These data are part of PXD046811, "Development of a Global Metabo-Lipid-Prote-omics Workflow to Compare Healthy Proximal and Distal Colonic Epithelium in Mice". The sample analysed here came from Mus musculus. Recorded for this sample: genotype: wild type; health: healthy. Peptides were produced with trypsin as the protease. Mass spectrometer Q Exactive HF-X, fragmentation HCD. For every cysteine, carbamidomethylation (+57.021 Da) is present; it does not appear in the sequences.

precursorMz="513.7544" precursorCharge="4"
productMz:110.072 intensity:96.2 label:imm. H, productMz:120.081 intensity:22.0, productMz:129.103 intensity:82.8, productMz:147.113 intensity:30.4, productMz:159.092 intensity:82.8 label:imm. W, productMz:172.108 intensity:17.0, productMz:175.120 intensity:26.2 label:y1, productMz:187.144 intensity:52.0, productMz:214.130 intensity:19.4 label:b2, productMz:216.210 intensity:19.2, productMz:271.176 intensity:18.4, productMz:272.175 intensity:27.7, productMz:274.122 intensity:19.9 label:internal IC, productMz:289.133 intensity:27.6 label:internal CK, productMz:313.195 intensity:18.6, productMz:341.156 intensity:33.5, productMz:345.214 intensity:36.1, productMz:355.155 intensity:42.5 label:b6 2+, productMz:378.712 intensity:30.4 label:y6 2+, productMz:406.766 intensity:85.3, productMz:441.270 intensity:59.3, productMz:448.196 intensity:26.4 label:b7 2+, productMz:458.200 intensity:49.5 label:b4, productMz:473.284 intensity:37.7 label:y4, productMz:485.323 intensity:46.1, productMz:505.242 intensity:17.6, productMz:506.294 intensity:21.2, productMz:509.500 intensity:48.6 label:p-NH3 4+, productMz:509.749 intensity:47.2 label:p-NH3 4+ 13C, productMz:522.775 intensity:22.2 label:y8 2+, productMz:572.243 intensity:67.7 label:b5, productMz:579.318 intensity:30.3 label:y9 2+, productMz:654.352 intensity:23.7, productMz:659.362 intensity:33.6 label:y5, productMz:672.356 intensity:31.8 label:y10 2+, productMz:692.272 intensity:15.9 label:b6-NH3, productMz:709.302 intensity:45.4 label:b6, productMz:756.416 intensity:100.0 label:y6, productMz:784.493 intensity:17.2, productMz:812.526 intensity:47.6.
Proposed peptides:
1) RGEDNHWICKPWNLAR (confidence 99%)
PTMs: only the fixed ones | Calculated monoisotopic mass: 2050.9908 Da | Precursor mass error: -1.1 ppm | Intensity explained: 57% | Bonds covered: 10 of 15 | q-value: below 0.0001 | Protein match: Tubulin--tyrosine ligase-like protein 12 (Ttll12, Q3UDE2) | Residues: 405-420 | Species: Mus musculus | Measured neutral mass: 2050.988 Da | Order taken from the database: R1-G2, E3-D4, C9-K10, N13-A15